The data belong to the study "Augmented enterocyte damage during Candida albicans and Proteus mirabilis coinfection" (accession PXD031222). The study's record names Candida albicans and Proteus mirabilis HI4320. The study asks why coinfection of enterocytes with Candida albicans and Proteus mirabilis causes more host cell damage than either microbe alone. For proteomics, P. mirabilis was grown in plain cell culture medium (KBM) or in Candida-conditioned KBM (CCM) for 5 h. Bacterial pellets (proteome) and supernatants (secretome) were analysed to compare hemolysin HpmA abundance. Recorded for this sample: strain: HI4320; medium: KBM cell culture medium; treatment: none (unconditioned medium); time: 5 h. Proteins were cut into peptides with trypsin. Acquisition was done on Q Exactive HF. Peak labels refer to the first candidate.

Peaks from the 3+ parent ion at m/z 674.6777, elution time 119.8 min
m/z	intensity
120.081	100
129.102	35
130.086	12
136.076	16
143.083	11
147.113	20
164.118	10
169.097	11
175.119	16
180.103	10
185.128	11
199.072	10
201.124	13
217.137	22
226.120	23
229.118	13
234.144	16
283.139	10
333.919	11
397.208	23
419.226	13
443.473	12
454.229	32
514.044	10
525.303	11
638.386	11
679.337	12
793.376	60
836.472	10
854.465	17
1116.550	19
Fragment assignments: y1 (147.113) | y2 (234.144) | y3 (397.208) | y4 (454.229) | y6 (679.337) | y8 (793.376) | b5 (525.303) | b6 (638.386) | b8 (854.465) | b10 (1116.550) | y1-H2O (129.102) | y1-NH3 (130.086) | y5-NH3++ (283.139) | b8-NH3++ (419.226) | internal PA (169.097) | internal AL (185.128) | internal LS (201.124) | internal PQ (226.120) | internal LD (229.118) | imm(F) (120.081) | imm(Y) (136.076)
Best hit: KPALDLSEFDIGGPQGYSK - 99%
Chemical formula: C91H140N22O30
Theoretical neutral mass: 2021.0106 Da
Mass error: +0.3 ppm
Share of listed intensity explained: 80%
Backbone bonds with an ion: 10 of 18
Residues the ladder does not order: K1-D5, S7-E8, F9-D10, P14-Q15